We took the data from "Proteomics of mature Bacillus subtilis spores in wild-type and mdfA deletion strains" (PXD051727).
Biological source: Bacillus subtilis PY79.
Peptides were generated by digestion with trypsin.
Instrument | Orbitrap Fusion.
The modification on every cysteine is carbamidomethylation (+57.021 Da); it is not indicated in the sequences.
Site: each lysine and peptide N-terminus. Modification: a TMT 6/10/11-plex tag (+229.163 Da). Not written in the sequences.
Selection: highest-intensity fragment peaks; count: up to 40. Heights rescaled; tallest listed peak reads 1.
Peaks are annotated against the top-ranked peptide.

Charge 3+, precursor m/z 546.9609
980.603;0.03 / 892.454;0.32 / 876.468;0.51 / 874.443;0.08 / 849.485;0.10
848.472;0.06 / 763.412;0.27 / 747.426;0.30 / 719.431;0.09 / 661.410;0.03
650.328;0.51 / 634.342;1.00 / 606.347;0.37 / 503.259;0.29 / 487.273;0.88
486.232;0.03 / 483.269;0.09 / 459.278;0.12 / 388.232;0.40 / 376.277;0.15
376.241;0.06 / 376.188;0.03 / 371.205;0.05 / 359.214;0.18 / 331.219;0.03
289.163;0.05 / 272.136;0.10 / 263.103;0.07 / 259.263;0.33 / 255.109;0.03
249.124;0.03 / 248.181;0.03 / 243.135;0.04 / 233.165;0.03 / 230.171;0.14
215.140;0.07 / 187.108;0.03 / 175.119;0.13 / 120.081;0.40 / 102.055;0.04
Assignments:
y_1+ +R 175.119
y_2+ +N 289.163
y_3+ +V 388.232
y_4+ +D 503.259
y_5+ +F 650.328
y_6+ +I 763.412
y_7+ +E 892.454
b_1+ +E 359.214
b_2+ +Q 487.273
b_3+ +F 634.342
b_4+ +I 747.426
b_5+ +E 876.468
y_2-NH3+ 272.136
y_3-NH3+ 371.205
y_4-NH3+ 486.232
y_7-H2O+ 874.443
a_1+ 331.219
a_2+ 459.278
a_3+ 606.347
a_4+ 719.431
a_5+ 848.472
internal-IE-CO 215.140
internal-IE 243.135
internal-FD 263.103
internal-IFD 376.188
immonium E 102.055
immonium F 120.081
cleaved tag 230.171
Sequence: EQFIEIFDVNR - 99%
Formula: C72[13C]4H116N17[15N]O22; Theoretical neutral mass: 1637.8616 Da; Precursor mass error: -0.5 ppm; Bonds covered: 10 of 10; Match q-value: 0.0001; Taxon: Bacillus subtilis; Precursor neutral mass: 1637.861 Da; Residues whose order the peaks leave open: none